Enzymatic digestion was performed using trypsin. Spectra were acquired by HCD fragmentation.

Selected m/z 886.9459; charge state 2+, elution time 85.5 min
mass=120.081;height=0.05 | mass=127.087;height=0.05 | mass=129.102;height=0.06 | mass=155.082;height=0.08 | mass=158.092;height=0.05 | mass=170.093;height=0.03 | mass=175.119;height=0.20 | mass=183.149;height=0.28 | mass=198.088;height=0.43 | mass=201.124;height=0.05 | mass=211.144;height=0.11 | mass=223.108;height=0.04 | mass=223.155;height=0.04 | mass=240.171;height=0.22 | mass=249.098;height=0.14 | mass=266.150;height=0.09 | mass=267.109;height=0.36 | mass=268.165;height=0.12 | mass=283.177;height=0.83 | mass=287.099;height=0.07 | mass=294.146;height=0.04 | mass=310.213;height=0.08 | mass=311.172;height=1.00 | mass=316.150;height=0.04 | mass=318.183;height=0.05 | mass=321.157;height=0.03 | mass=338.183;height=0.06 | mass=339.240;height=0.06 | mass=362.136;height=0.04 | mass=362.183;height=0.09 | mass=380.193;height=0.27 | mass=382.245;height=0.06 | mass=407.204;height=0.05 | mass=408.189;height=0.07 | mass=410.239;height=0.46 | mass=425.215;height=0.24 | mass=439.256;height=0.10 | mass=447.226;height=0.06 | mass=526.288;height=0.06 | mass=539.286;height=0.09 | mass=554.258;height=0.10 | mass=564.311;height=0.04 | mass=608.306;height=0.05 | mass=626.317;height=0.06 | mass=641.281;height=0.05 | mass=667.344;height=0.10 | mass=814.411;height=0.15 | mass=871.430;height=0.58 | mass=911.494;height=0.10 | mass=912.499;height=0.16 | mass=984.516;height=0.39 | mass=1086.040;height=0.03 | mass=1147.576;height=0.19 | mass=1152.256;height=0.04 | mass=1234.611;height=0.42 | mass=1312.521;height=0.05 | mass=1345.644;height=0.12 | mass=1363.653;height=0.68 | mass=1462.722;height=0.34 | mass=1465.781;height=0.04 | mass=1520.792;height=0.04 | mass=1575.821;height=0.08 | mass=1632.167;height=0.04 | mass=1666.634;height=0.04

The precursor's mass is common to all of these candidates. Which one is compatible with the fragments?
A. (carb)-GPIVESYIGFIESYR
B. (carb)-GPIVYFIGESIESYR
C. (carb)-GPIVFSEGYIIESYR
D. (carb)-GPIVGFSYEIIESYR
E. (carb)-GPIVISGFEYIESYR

Option A. Totals of matched b and y ions: 18 for A, 11 for B, 11 for C, 11 for D and 11 for E.

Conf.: high
Explained peaks:
mz,ion
120.081,imm(F)
158.092,y(1)-NH3
170.093,a(2)
175.119,y(1)
183.149,internal PI-CO
198.088,b(2)
211.144,internal PI
283.177,a(3)
310.213,internal PIV
311.172,b(3)
316.150,internal VES
318.183,internal IGF
321.157,y(2)-NH3
338.183,y(2)
382.245,a(4)
407.204,y(3)-H2O
408.189,y(3)-NH3
410.239,b(4)
425.215,y(3)
439.256,internal PIVE
447.226,internal GFIE
526.288,internal PIVES
539.286,b(5)
554.258,y(4)
608.306,b(6)-H2O
626.317,b(6)
667.344,y(5)
814.411,y(6)
871.430,y(7)
984.516,y(8)
1147.576,y(9)
1234.611,y(10)
1345.644,y(11)-H2O
1363.653,y(11)
1462.722,y(12)
1575.821,y(13)